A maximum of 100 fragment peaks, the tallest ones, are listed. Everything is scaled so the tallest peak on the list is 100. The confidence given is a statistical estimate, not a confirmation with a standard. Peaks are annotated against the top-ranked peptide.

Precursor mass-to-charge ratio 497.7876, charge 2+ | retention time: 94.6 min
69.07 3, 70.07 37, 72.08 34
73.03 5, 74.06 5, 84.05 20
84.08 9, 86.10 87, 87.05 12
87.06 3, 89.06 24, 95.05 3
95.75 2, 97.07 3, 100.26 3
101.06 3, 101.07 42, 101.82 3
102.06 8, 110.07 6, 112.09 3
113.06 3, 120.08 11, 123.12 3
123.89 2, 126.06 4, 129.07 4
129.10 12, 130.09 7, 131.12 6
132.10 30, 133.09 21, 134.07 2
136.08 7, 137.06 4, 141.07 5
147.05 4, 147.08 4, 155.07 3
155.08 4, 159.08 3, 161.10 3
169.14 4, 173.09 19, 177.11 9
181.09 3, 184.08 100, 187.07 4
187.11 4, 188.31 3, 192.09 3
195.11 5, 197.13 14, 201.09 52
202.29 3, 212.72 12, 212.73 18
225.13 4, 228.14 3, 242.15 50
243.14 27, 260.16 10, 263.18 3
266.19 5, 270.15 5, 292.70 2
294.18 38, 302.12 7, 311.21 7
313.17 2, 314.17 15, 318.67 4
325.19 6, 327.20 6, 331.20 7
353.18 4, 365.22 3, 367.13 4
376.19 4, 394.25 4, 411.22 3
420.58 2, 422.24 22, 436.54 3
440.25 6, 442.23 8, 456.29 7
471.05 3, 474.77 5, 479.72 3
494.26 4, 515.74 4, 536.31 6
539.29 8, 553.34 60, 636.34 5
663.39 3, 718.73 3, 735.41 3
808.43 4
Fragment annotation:
imm P: 70.07
imm V: 72.08
imm E-H2O: 84.05
imm L/I: 86.10
imm Q: 101.07
imm E: 102.06
y1: 132.10
a2: 173.09
b2: 201.09
y2-H2O: 242.15
y2-NH3: 243.14
y2: 260.16
PPV internal: 294.18
b3: 314.17
PVQ internal: 325.19
QPPV internal: 422.24
b4: 442.23
y4: 456.29
y5-NH3: 536.31
b5: 539.29
y5: 553.34
b6: 636.34
b7: 735.41
Proposed peptides:
1. AELQPPVQL, very strong
Modifications: none | Calculated mass: 993.5495 Da | Precursor mass error: +11.2 ppm | Backbone bonds with an ion: 7 of 8 | From protein: Calmodulin-regulated spectrin-associated protein 1 (CAMSAP1, Q5T5Y3) | Residues: 382-390 | Order taken from the database: A1-E2

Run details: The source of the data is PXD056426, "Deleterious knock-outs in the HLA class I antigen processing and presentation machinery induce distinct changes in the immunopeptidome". The biological source of the sample is Homo sapiens. The sample: strain: HAP1; material: cultured cells; extract: HLA class I immunopeptides (W6/32 immunoprecipitation). Proteolytic digestion was not part of the sample preparation. Instrument and fragmentation method: Q Exactive HF, HCD.